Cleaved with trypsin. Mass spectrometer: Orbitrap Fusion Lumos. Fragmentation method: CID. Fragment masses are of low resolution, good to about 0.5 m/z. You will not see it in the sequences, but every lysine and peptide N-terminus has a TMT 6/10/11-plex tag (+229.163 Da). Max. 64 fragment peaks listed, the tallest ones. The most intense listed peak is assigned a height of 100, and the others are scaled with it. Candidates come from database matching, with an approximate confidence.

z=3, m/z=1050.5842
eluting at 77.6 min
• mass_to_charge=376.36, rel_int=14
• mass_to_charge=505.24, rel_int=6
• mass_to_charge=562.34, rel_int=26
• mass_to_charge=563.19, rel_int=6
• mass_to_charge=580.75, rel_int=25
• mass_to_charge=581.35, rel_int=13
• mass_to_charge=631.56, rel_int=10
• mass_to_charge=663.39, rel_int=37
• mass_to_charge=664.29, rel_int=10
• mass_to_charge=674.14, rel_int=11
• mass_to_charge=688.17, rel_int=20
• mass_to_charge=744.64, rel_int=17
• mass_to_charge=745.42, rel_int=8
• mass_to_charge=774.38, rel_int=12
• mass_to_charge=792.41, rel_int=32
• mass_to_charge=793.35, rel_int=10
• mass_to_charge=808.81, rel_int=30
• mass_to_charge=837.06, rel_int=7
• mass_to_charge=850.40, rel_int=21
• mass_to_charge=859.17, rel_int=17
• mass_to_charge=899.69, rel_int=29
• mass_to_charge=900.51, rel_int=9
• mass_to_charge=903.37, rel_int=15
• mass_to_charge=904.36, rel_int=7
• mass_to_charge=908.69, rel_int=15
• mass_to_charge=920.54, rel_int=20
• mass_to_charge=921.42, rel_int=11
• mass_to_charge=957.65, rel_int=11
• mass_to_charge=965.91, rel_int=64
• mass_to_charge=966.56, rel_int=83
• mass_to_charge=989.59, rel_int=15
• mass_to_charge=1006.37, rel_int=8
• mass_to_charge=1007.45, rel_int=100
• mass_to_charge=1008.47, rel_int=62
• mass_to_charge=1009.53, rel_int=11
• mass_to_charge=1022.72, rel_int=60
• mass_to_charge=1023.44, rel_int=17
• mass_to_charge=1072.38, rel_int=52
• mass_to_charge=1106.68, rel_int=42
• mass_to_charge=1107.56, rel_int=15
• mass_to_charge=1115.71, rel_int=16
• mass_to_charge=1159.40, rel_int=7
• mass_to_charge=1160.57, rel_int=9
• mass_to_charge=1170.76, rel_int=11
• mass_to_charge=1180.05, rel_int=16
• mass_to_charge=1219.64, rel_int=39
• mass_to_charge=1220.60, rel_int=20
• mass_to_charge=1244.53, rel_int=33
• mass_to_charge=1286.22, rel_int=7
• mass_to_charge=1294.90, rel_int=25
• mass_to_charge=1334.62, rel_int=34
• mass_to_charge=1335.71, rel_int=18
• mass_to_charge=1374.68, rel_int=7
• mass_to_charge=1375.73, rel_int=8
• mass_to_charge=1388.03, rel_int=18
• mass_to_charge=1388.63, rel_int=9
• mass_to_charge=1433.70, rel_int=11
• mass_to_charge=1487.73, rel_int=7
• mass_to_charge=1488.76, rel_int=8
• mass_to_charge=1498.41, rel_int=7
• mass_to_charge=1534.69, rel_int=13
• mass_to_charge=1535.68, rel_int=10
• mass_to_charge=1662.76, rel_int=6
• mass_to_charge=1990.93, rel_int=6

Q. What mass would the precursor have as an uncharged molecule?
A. The value is 3148.731 Da, the product of (m/z − 1.00728) and 3.

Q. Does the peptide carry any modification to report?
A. Negative.

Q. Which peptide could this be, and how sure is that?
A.
* SEEIKDTILQTVDLVSQETGEK [near certain]

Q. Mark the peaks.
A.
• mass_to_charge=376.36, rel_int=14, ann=y1
• mass_to_charge=505.24, rel_int=6, ann=y2
• mass_to_charge=562.34, rel_int=26, ann=y3
• mass_to_charge=563.19, rel_int=6, ann=y3 iso1
• mass_to_charge=580.75, rel_int=25, ann=b6++
• mass_to_charge=581.35, rel_int=13, ann=n/a
• mass_to_charge=631.56, rel_int=10, ann=b7++
• mass_to_charge=663.39, rel_int=37, ann=y4
• mass_to_charge=664.29, rel_int=10, ann=y4 iso1
• mass_to_charge=674.14, rel_int=11, ann=n/a
• mass_to_charge=688.17, rel_int=20, ann=b8++ or b4
• mass_to_charge=744.64, rel_int=17, ann=b9++
• mass_to_charge=745.42, rel_int=8, ann=n/a
• mass_to_charge=774.38, rel_int=12, ann=y5-H2O
• mass_to_charge=792.41, rel_int=32, ann=y5
• mass_to_charge=793.35, rel_int=10, ann=y5 iso1
• mass_to_charge=808.81, rel_int=30, ann=b10++
• mass_to_charge=837.06, rel_int=7, ann=n/a
• mass_to_charge=850.40, rel_int=21, ann=b11-H2O++ or b11-NH3++
• mass_to_charge=859.17, rel_int=17, ann=b11++
• mass_to_charge=899.69, rel_int=29, ann=b12-H2O++
• mass_to_charge=900.51, rel_int=9, ann=n/a
• mass_to_charge=903.37, rel_int=15, ann=y6-NH3
• mass_to_charge=904.36, rel_int=7, ann=y6-NH3 iso1
• mass_to_charge=908.69, rel_int=15, ann=b12++
• mass_to_charge=920.54, rel_int=20, ann=y6
• mass_to_charge=921.42, rel_int=11, ann=y6 iso1
• mass_to_charge=957.65, rel_int=11, ann=n/a
• mass_to_charge=965.91, rel_int=64, ann=b13++
• mass_to_charge=966.56, rel_int=83, ann=n/a
• mass_to_charge=989.59, rel_int=15, ann=y7-H2O
• mass_to_charge=1006.37, rel_int=8, ann=n/a
• mass_to_charge=1007.45, rel_int=100, ann=y7
• mass_to_charge=1008.47, rel_int=62, ann=y7 iso1
• mass_to_charge=1009.53, rel_int=11, ann=n/a
• mass_to_charge=1022.72, rel_int=60, ann=b14++
• mass_to_charge=1023.44, rel_int=17, ann=n/a
• mass_to_charge=1072.38, rel_int=52, ann=b15++
• mass_to_charge=1106.68, rel_int=42, ann=y8
• mass_to_charge=1107.56, rel_int=15, ann=y8 iso1
• mass_to_charge=1115.71, rel_int=16, ann=b16++
• mass_to_charge=1159.40, rel_int=7, ann=n/a
• mass_to_charge=1160.57, rel_int=9, ann=b6
• mass_to_charge=1170.76, rel_int=11, ann=b17-H2O++
• mass_to_charge=1180.05, rel_int=16, ann=b17++
• mass_to_charge=1219.64, rel_int=39, ann=y9
• mass_to_charge=1220.60, rel_int=20, ann=y9 iso1
• mass_to_charge=1244.53, rel_int=33, ann=b18++
• mass_to_charge=1286.22, rel_int=7, ann=n/a
• mass_to_charge=1294.90, rel_int=25, ann=b19++
• mass_to_charge=1334.62, rel_int=34, ann=y10
• mass_to_charge=1335.71, rel_int=18, ann=y10 iso1
• mass_to_charge=1374.68, rel_int=7, ann=b8
• mass_to_charge=1375.73, rel_int=8, ann=n/a
• mass_to_charge=1388.03, rel_int=18, ann=b21++
• mass_to_charge=1388.63, rel_int=9, ann=n/a
• mass_to_charge=1433.70, rel_int=11, ann=y11
• mass_to_charge=1487.73, rel_int=7, ann=b9
• mass_to_charge=1488.76, rel_int=8, ann=b9 iso1
• mass_to_charge=1498.41, rel_int=7, ann=n/a
• mass_to_charge=1534.69, rel_int=13, ann=y12
• mass_to_charge=1535.68, rel_int=10, ann=y12 iso1
• mass_to_charge=1662.76, rel_int=6, ann=y13
• mass_to_charge=1990.93, rel_int=6, ann=n/a

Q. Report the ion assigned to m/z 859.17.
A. Peak at m/z 859.17, assigned b11++: the first 11 residues (SEEIKDTILQT), charge 2+.

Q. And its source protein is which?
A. STE20-like serine/threonine-protein kinase (SLK, Q9H2G2), residues 488 to 509.

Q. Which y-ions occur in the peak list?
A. y1, y2, y3, y4, y5, y6, y7, y8, y9, y10, y11, y12 and y13.

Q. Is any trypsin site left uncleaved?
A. Total missed: 1 (after K5).